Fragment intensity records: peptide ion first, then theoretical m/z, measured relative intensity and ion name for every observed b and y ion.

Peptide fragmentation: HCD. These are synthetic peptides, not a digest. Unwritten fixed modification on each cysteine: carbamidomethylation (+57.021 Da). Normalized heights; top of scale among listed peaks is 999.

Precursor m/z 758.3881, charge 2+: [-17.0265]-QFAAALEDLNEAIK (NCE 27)
147.113	120	y1
259.108	10	b2
260.197	60	y2
330.145	539	b3
331.234	70	y3
401.182	999	b4
460.277	50	y4
472.219	899	b5
522.782	40	y9(2+)
558.301	20	y10(2+)
574.320	120	y5
585.303	180	b6
593.819	30	y11(2+)
629.338	10	y12(2+)
687.404	90	y6
714.346	50	b7
802.430	390	y7
829.373	20	b8
931.473	839	y8
942.457	20	b9
1044.557	719	y9
1115.594	390	y10
1185.542	50	b11
1256.579	10	b12

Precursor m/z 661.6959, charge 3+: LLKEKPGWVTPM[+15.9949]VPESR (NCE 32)
175.119	174	y1
227.175	145	b2
244.627	43	y4(2+)
262.151	246	y2
355.270	43	b3
416.205	825	y7(2+)
466.729	159	y8(2+)
476.784	29	b8(2+)
484.313	116	b4
488.246	652	y4
576.842	87	b10(2+)
587.315	261	y5
612.408	43	b5
686.340	87	y12(2+)
698.886	14	b12(2+)
734.350	145	y6
750.387	72	y13(2+)
814.909	72	y14(2+)
831.403	999	y7
861.468	43	b15(2+)
878.956	304	y15(2+)
932.451	290	y8
935.498	58	y16(2+)
952.561	72	b8
1031.519	87	y9
1051.630	87	b9
1152.678	130	b10
1371.673	72	y12

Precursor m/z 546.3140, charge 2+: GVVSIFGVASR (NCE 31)
157.097	180	b2
175.119	50	y1
256.166	130	b3
262.151	40	y2
318.677	20	y6(2+)
333.188	100	y3
343.198	90	b4
375.219	10	y7(2+)
432.257	60	y4
456.282	10	b5
489.278	460	y5
636.346	999	y6
749.430	230	y7
836.462	659	y8
935.531	180	y9

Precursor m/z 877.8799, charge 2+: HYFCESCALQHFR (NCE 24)
301.130	809	b2
322.187	160	y2
448.198	110	b3
459.246	180	y3
587.305	90	y4
608.229	60	b4
700.389	90	y5
727.819	160	y11(2+)
737.271	80	b5
809.350	639	y12(2+)
931.457	70	y7
1018.489	200	y8
1147.531	130	y9
1168.455	60	b9
1296.514	70	b10
1307.562	360	y10
1433.573	60	b11
1454.630	999	y11
1617.694	160	y12

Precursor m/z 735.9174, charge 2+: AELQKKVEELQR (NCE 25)
175.119	120	y1
201.087	190	b2
303.178	60	y2
314.171	130	b3
416.262	140	y3
442.230	160	b4
515.306	90	y8(2+)
545.304	170	y4
570.325	120	b5
579.336	180	y9(2+)
635.878	999	y10(2+)
674.347	320	y5
698.420	170	b6
700.399	30	y11(2+)
773.415	430	y6
797.488	130	b7
901.510	679	y7
926.531	120	b8
1029.605	360	y8
1055.573	110	b9
1157.664	80	y9
1168.657	40	b10
1270.748	40	y10
1296.716	40	b11

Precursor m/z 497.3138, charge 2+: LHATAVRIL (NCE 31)
132.102	50	y1
245.186	10	y2
251.150	689	b2
322.187	150	b3
375.224	30	b7(2+)
401.287	20	y3
423.235	20	b4
431.767	130	b8(2+)
440.772	659	y8(2+)
494.272	10	b5
500.355	30	y4
571.393	70	y5
672.440	320	y6
743.477	999	y7
880.536	20	y8

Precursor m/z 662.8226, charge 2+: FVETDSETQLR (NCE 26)
175.119	60	y1
247.144	669	b2
288.203	70	y2
376.187	170	b3
416.262	60	y3
477.234	50	b4
517.309	180	y4
539.754	50	y9(2+)
589.288	40	y10(2+)
592.261	40	b5
646.352	110	y5
733.384	270	y6
848.411	300	y7
949.458	559	y8
1078.501	999	y9
1177.570	40	y10

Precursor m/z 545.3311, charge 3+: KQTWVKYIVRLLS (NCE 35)
106.050	216	y1
219.134	108	y2
257.161	135	b2
358.208	81	b3
467.761	162	b7(2+)
488.319	189	y4
496.319	216	y8(2+)
524.303	54	b8(2+)
544.288	162	b4
545.853	27	y9(2+)
587.388	756	y5
638.892	54	y10(2+)
643.356	378	b5
651.888	27	b10(2+)
689.416	189	y11(2+)
700.472	918	y6
708.430	54	b11(2+)
753.446	216	y12(2+)
771.451	135	b6
863.535	999	y7
991.630	216	y8
1090.698	54	y9

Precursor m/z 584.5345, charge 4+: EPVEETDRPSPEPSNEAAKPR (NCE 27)
227.103	40	b2
271.674	30	y5(2+)
272.172	40	y2
323.842	20	y9(3+)
393.217	20	y7(2+)
399.207	90	y11(3+)
400.267	20	y3
460.569	40	y13(3+)
471.304	70	y4
485.259	430	y9(2+)
512.602	90	y14(3+)
542.341	80	y5
549.781	10	y10(2+)
550.945	210	y15(3+)
570.762	10	b10(2+)
584.627	929	y16(3+)
598.307	260	y11(2+)
627.641	999	y17(3+)
641.823	40	y12(2+)
670.656	969	y18(3+)
683.810	10	b12(2+)
690.349	90	y13(2+)
703.678	330	y19(3+)
785.426	30	y7
872.458	20	y8
876.437	20	y16(2+)
940.958	10	y17(2+)
969.511	60	y9
1140.517	10	b10

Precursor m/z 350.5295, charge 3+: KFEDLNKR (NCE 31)
175.119	999	y1
209.132	60	y3(2+)
265.674	280	y4(2+)
276.171	40	b2
303.214	480	y2
323.188	180	y5(2+)
387.709	140	y6(2+)
405.213	60	b3
417.257	769	y3
461.243	450	y7(2+)
520.240	190	b4
530.341	270	y4
645.368	709	y5
774.410	370	y6

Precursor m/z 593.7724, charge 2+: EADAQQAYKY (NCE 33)
182.081	260	y1
201.087	140	b2
310.176	999	y2
316.114	130	b3
387.151	40	b4
400.701	20	y6(2+)
473.239	350	y3
515.210	60	b5
544.277	330	y4
643.268	50	b6
672.335	310	y5
714.305	80	b7
800.394	170	y6
871.431	190	y7
877.369	20	b8
986.458	370	y8
1057.495	70	y9

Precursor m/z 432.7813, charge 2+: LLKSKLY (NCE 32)
182.081	340	y1
227.175	150	b2
285.702	10	b5(2+)
295.165	110	y2
319.697	110	y5(2+)
342.244	20	b6(2+)
355.270	30	b3
376.239	230	y6(2+)
423.260	150	y3
442.302	70	b4
510.292	370	y4
570.397	190	b5
638.387	999	y5
683.481	70	b6
751.471	250	y6

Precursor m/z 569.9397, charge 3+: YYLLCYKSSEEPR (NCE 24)
272.172	70	y2
327.134	190	b2
401.214	10	y3
440.218	40	b3
498.243	20	y8(2+)
578.259	150	y9(2+)
617.289	20	y5
634.801	290	y10(2+)
691.343	999	y11(2+)
704.321	60	y6
772.874	260	y12(2+)
832.416	20	y7
995.479	20	y8